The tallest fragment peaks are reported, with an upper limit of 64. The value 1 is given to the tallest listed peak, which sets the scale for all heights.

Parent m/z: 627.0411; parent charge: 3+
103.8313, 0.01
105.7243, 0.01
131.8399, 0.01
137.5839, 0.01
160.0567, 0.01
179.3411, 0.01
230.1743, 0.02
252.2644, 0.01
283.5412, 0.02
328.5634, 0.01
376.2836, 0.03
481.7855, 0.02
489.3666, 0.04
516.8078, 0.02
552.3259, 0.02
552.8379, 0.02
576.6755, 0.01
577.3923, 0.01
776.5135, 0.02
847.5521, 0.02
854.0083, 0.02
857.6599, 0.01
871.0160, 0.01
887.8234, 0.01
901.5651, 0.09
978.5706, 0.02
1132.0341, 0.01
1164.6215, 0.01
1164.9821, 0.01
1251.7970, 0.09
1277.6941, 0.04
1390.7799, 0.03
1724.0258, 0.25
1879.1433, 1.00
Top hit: [TMT6plex]-AK[TMT6plex]QDMAC[Propionamide]LLK[TMT6plex]
Chance of being right: 90%
Molecular formula: C74[13C]12H150N17[15N]3O21S2
Calculated mass: 1878.1039 Da
Mass error: -1.3 ppm
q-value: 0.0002
Peak identities:
103.8313, 0.01 [unknown]
105.7243, 0.01 [unknown]
131.8399, 0.01 [unknown]
137.5839, 0.01 [unknown]
160.0567, 0.01 [unknown]
179.3411, 0.01 [unknown]
230.1743, 0.02 [cleaved tag]
252.2644, 0.01 [unknown]
283.5412, 0.02 [unknown]
328.5634, 0.01 [unknown]
376.2836, 0.03 [y1]
481.7855, 0.02 [unknown]
489.3666, 0.04 [y2]
516.8078, 0.02 [b5(2+)]
552.3259, 0.02 [b6(2+)]
552.8379, 0.02 [unknown]
576.6755, 0.01 [unknown]
577.3923, 0.01 [unknown]
776.5135, 0.02 [unknown]
847.5521, 0.02 [unknown]
854.0083, 0.02 [unknown]
857.6599, 0.01 [unknown]
871.0160, 0.01 [unknown]
887.8234, 0.01 [unknown]
901.5651, 0.09 [b4]
978.5706, 0.02 [unknown]
1132.0341, 0.01 [unknown]
1164.6215, 0.01 [unknown]
1164.9821, 0.01 [unknown]
1251.7970, 0.09 [unknown]
1277.6941, 0.04 [b7]
1390.7799, 0.03 [b8]
1724.0258, 0.25 [unknown]
1879.1433, 1.00 [precursor]

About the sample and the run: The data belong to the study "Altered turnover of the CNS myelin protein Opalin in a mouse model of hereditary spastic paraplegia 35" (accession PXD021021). Origin (species): Mus musculus. Conditions of this sample: material: brain myelin; mixed conditions: wild type and FA2H knockout at 6, 13 and 17 months. Proteins were proteolysed with trypsin. Spectra were acquired on LTQ Orbitrap Velos. Peaks come from MaxQuant's processed lists, in which most multiply charged fragments are given as 1+.